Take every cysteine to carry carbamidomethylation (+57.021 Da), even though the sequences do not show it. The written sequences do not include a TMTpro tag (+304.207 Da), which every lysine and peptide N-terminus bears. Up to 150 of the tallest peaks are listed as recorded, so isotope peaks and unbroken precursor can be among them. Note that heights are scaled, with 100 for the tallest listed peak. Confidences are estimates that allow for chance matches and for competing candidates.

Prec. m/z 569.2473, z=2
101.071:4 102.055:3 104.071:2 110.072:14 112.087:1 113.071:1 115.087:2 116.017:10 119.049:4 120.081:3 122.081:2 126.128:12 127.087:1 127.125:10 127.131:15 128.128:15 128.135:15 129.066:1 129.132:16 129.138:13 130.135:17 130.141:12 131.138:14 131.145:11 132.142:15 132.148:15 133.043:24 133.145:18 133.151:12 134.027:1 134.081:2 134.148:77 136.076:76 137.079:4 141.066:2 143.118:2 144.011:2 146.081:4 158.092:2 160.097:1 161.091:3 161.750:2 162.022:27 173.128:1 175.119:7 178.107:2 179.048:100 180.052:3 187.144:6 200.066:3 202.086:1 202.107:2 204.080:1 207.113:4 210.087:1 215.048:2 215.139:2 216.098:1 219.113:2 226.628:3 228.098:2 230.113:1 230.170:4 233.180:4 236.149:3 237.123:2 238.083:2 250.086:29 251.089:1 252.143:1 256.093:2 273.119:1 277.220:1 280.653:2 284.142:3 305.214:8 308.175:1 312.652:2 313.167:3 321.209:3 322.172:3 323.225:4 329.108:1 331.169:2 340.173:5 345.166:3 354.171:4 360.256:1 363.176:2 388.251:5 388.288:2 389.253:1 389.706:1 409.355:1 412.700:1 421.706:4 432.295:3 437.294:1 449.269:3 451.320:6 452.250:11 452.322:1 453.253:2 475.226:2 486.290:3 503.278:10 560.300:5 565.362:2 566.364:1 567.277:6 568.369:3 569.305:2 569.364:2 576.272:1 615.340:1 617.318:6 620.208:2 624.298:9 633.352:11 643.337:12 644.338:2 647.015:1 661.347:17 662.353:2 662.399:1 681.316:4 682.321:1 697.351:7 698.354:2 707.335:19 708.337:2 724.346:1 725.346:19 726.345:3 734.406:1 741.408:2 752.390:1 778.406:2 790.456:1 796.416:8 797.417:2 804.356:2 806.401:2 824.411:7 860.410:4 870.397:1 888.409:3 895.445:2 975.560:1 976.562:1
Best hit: M(+15.99)DGTYAC
Est. probability: 0.99
Modified residues: oxidation on M1
Theoretical neutral mass: 1136.4803 Da
Cleavages seen: 6 of 6
Protein match: Filamin-B (FLNB, O75369)
Protein's organism: Homo sapiens
Fragment annotation:
- y1, 179.048
- y2, 250.086
- b1, 452.250
- b2, 567.277
- b3, 624.298
- b4, 725.346
- b5, 888.409
- b2-CH4SO, 503.278
- b3-CH4SO, 560.300
- b4-CH4SO, 661.347
- b4-H2O, 707.335
- b5-CH4SO, 824.411
- b5-H2O, 870.397
- b6-CH4SO, 895.445
- a4, 697.351
- a5, 860.410
- C(cam) immonium, 133.043
- Y immonium, 136.076
- whole tag, 305.214
- reporter, 126.128
- reporter, 127.125
- reporter, 127.131
- reporter, 128.128
- reporter, 128.135
- reporter, 129.132
- reporter, 129.138
- reporter, 130.135
- reporter, 130.141
- reporter, 131.138
- reporter, 131.145
- reporter, 132.142
- reporter, 132.148
- reporter, 133.145
- reporter, 133.151
- reporter, 134.148
- Y immonium 13C, 137.079
- y1 13C, 180.052
- y2 13C, 251.089
- b1 13C, 453.253
- b4-CH4SO 13C, 662.353
- a4 13C, 698.354
- b4-H2O 13C, 708.337
- b4 13C, 726.345

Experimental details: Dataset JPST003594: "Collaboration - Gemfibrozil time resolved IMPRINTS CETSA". Sample from Homo sapiens. Proteolysis: trypsin. Recorded with HCD fragmentation (instrument: Q Exactive).